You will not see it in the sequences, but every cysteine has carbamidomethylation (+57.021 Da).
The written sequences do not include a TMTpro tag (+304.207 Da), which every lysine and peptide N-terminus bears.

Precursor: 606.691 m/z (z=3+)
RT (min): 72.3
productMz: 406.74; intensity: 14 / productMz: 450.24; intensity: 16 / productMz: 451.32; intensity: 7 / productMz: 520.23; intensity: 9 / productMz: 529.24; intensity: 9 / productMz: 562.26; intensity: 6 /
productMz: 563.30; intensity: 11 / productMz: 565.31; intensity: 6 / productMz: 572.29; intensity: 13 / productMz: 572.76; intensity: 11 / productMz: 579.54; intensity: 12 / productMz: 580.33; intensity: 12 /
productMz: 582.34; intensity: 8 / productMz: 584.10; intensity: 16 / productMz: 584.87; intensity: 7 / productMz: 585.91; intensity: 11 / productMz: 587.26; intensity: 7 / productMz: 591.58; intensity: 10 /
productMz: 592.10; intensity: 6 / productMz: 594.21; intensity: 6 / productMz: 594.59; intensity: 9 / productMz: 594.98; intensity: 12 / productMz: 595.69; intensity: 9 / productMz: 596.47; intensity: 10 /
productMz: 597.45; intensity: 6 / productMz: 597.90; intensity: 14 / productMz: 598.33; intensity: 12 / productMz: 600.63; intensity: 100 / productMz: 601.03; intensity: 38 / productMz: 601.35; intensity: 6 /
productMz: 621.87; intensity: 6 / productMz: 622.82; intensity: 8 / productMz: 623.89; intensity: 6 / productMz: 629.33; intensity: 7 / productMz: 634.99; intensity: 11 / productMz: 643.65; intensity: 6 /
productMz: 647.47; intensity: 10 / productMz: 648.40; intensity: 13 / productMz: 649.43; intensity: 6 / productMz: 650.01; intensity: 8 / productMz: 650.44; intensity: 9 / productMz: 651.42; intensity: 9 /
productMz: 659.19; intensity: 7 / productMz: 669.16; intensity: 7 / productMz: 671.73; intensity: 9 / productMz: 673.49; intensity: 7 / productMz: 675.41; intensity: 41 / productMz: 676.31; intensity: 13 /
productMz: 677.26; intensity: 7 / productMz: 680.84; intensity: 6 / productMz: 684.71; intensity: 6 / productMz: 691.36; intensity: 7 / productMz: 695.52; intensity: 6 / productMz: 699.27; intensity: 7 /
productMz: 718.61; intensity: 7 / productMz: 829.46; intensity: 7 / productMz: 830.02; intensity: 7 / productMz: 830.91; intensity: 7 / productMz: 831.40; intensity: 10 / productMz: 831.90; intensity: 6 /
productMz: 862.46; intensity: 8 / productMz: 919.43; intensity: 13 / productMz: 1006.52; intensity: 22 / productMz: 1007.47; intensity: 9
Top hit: VTGLHSGTLQVFVR, 0.99
Chemical formula: C76[13C]7H137N21[15N]2O22 | Bonds covered: 8 of 13 | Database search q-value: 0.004 | Order not shown by the fragments: V1-G3, V11-R14
Peak identities:
- 406.74: b5++
- 450.24: b6++
- 520.23: y4
- 529.24: b8++
- 562.26: b3
- 572.29: y10++
- 585.91: b9++
- 600.63: p-H2O+++
- 648.40: y5
- 649.43: y5 isotope
- 650.01: b10++
- 675.41: b4
- 676.31: b4 isotope
- 862.46: y7
- 919.43: y8
- 1006.52: y9
- 1007.47: y9 isotope

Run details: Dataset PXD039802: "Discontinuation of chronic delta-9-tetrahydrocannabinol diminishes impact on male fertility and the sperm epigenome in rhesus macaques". This sample is of Macaca mulatta origin. The sample: run type: fraction series; material: seminal fluid; mixed conditions: pre-THC, moderate THC, heavy THC and post-discontinuation samples plus pooled reference. Enzymatic digestion was performed using trypsin. For these measurements the instrument was Orbitrap Fusion. Fragment m/z values are accurate only to about 0.5.